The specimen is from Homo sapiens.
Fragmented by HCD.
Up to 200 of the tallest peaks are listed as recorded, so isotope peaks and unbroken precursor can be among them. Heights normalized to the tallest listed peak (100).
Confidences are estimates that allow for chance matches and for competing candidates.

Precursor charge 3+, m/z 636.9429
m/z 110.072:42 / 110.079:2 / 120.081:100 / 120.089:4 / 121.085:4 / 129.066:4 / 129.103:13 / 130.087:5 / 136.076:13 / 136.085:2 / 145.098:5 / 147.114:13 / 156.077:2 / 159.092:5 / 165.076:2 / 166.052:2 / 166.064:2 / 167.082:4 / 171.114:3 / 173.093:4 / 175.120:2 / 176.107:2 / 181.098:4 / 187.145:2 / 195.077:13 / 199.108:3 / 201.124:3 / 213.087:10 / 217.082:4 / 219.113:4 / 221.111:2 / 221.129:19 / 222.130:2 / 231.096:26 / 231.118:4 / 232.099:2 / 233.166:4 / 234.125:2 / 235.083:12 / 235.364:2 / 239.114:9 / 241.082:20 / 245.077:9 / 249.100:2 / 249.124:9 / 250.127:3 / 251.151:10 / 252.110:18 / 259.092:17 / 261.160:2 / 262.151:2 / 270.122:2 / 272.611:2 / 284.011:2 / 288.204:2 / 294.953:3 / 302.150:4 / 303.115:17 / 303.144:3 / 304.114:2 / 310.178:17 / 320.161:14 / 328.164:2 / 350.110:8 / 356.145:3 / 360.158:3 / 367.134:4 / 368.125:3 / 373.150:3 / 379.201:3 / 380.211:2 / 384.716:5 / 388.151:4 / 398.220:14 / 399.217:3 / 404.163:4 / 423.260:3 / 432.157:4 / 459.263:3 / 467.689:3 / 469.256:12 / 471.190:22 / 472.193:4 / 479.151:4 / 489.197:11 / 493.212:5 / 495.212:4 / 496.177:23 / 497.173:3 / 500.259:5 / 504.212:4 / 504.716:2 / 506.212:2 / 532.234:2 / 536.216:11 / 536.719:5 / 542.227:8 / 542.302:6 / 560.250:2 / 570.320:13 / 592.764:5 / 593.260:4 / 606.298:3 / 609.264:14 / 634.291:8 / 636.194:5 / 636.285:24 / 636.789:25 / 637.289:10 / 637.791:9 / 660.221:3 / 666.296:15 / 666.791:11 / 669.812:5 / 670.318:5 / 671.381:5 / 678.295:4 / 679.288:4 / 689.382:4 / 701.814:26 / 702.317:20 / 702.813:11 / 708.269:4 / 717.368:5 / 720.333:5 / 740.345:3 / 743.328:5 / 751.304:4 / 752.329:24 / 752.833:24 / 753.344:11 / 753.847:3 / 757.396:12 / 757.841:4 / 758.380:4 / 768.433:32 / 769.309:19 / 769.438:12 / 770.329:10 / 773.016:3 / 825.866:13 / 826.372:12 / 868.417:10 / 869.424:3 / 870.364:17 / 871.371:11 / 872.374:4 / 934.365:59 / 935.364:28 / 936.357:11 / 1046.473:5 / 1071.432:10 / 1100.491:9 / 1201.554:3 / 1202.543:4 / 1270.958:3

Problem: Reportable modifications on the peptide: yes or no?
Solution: Yes, record oxidation on M15.

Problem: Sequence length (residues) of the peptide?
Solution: Residue count: 15.

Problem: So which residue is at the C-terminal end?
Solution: Methionine, written M.

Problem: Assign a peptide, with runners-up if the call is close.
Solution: EEFTAFLHPEEFEHM[Oxidation] [99%]

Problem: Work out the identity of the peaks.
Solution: 120.081 imm(F), 934.365 y7, 110.072 imm(H), 935.364 y7 M+1, 701.814 y11^2, 231.096 a2, 752.329 y12^2, 752.833 y12^2 M+1, 241.082 b2-18, 702.317 y11^2 M+1, 221.129 internal-FT-28, 870.364 y7-64, 259.092 b2, 303.115 y2, 666.296 y10^2, 398.220 internal-FLH, 320.161 internal-FTA, 825.866 y13^2, 826.372 y13^2 M+1, 469.256 internal-AFLH, 871.371 y7-64 M+1, 489.197 b4-18, 536.216 y8^2, 702.813 y11^2 M+2, 1071.432 y8, 251.151 internal-LH, 249.124 internal-FT, 239.114 y2-64, 634.291 y10-64^2, 669.812 y11-64^2, 720.333 y12-64^2, 670.318 y11-64^2 M+1, 145.098 internal-TA-28, 536.719 y8^2 M+1, 592.764 y9^2, 743.328 y12-18^2, 173.093 internal-TA, 708.269 y5, 388.151 b3-18, 121.085 imm(F) M+1, 872.374 y7-64 M+2, 432.157 y3, 219.113 internal-AF, 233.166 internal-FL-28, 302.150 internal-FTA-18, 467.689 y7^2, 356.145 internal-PEE, 1201.554 b10, 250.127 internal-FT M+1, 232.099 a2 M+1, 261.160 internal-FL, 222.130 internal-FT-28 M+1, 166.052 y1

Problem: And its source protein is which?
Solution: Reticulocalbin-1 (RCN1, Q15293), residues 189 to 203.

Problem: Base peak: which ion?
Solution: The peak at m/z 120.081 is the ion imm(F), which here means the immonium ion of phenylalanine.

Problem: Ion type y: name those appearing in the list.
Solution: y1, y2, y3, y5, y7, y8, y9, y10, y11, y12 and y13.

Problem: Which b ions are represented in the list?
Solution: b2 and b10.